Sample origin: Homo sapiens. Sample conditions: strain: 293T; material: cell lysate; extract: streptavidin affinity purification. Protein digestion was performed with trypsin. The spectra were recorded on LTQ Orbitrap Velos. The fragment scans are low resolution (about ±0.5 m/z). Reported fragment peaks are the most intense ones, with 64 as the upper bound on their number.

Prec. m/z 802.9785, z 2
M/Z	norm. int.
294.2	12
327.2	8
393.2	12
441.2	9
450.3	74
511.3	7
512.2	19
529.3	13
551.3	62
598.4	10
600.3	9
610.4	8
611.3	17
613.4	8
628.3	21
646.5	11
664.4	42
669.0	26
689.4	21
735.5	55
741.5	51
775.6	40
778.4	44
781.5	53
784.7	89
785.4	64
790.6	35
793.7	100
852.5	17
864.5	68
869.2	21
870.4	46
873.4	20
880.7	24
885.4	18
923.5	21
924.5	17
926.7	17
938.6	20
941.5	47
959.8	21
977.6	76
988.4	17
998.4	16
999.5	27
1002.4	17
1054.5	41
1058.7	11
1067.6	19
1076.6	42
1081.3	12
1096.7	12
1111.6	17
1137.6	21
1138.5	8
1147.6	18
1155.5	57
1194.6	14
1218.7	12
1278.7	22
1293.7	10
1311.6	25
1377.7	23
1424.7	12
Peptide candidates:
* QVVMAVLEALTGVLR[+6.0201] (99%)
Modifications: a heavy SILAC label on R15 | Formula: C65[13C]6H127N19O20S | Monoisotopic mass: 1603.9427 Da | Precursor mass error: -0.1 ppm | Matched intensity: 61% | Backbone bonds with an ion: 13 of 14 | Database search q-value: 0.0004 | Protein's organism: Homo sapiens
Fragment annotation: y2 = 294.2; b3 = 327.2; y3 = 393.2; b4-NH3 = 441.2; y4 = 450.3; b5-H2O = 511.3; b5-NH3 = 512.2; b5 = 529.3; y5 = 551.3; a6 = 600.3; b6-H2O = 610.4; b6-NH3 = 611.3; b6 = 628.3; y6 = 664.4; y13^2 = 689.4; y7 = 735.5; b7 = 741.5; prec-H2O^2 = 793.7; b8-H2O = 852.5; y8 = 864.5; b8 = 870.4; b9-H2O = 923.5; b9 = 941.5; y9 = 977.6; b10 = 1054.5; y10-H2O = 1058.7; y10 = 1076.6; b11-H2O = 1137.6; y11 = 1147.6; b11 = 1155.5; b12-H2O = 1194.6; y12 = 1278.7; b13-H2O = 1293.7; b13 = 1311.6; y13 = 1377.7; b14 = 1424.7